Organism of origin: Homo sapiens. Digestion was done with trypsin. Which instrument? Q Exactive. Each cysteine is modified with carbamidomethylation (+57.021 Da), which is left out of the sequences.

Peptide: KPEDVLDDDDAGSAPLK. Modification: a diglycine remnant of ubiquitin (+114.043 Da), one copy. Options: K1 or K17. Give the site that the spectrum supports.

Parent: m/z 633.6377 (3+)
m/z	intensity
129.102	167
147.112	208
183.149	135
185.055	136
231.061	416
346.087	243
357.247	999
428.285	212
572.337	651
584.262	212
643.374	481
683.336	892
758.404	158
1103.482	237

Putting the modification on K1 matches y3 at 357.247, y6 at 572.337 and b5 at 683.336; putting it on K17 does not. K1 is the modified position, so the peptide reads K(+114.04)PEDVLDDDDAGSAPLK.

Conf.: near certain
Ions assigned: 129.10 -> y1-H2O, 147.11 -> y1, 231.06 -> internal DD, 346.09 -> internal DDD, 357.25 -> y3, 428.29 -> y4, 572.34 -> y6, 584.26 -> b4, 643.37 -> y7, 683.34 -> b5, 758.40 -> y8, 1103.48 -> y11